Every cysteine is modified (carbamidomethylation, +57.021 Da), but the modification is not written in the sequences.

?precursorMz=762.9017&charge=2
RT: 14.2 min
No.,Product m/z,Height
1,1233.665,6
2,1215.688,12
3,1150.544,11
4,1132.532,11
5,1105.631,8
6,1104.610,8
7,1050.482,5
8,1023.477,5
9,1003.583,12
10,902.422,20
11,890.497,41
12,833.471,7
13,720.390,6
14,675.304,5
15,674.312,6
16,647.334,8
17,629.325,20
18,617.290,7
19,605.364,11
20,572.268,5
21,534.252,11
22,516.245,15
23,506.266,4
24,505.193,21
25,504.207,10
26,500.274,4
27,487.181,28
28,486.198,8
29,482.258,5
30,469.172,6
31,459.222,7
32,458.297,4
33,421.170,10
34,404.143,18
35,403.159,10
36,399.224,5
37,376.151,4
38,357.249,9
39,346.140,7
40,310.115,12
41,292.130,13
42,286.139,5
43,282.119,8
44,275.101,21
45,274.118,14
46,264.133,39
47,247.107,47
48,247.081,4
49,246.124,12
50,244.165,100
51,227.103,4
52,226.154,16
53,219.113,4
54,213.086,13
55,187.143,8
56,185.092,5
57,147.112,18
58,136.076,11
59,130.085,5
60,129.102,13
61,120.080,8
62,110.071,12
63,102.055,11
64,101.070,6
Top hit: QYETIGLDFTIPK (prob. 0.99)
Mods: none
Intensity explained: 62%
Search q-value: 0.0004
Precursor neutral mass: 1523.789 Da
Annotated peaks:
a1+: 101.070
immonium E: 102.055
immonium F: 120.080
y1-H2O+: 129.102
y1-NH3+: 130.085
immonium Y: 136.076
y1+: 147.112
y2-H2O+: 226.154
y2+: 244.165
a2+: 264.133
b2-H2O+: 274.118
b2-NH3+: 275.101
int GLD: 286.139
b2+: 292.130
y3+: 357.249
int IGLD: 399.224
b3-H2O+: 403.159
b3-NH3+: 404.143
b3+: 421.170
y4+: 458.297
b4-H2O+: 504.207
b4-NH3+: 505.193
y5+: 605.364
b5-H2O+: 617.290
b6-H2O+: 674.312
b6-NH3+: 675.304
y6+: 720.390
y7+: 833.471
y8+: 890.497
b8-H2O+: 902.422
y9+: 1003.583
b9-NH3+: 1050.482
b10-H2O+: 1150.544
y11+: 1233.665

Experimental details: The digesting enzyme was trypsin. The instrument in this experiment was Orbitrap Fusion Lumos.